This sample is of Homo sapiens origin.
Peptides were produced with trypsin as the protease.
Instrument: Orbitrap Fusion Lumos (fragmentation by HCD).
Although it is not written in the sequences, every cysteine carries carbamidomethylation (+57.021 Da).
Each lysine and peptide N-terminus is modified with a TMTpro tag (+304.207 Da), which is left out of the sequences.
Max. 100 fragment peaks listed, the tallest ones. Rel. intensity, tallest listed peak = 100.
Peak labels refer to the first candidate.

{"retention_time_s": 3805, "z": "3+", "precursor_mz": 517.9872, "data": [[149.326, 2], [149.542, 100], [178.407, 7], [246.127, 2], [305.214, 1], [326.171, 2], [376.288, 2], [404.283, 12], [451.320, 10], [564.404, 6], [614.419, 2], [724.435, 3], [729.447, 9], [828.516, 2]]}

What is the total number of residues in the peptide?
8 amino acid residues.

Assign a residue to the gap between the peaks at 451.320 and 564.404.
The observed gap, 113.084, agrees with the residue mass of leucine or isoleucine (L/I), 113.084.

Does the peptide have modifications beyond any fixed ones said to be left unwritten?
No, nothing to report.

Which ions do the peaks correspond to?
* 305.214 = whole tag
* 326.171 = int. PLD
* 376.288 = a1+
* 404.283 = b1+
* 451.320 = y1+
* 564.404 = y2+
* 614.419 = b3+
* 724.435 = y3+
* 729.447 = b4+
* 828.516 = b5+

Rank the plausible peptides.
VPLDVCLK (0.99)

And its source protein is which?
Transcription initiation factor TFIID subunit 6 (TAF6, P49848), residues 125 to 132.

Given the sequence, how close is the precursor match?
Computed m/z 517.9857, giving +3.0 ppm error.

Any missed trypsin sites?
No.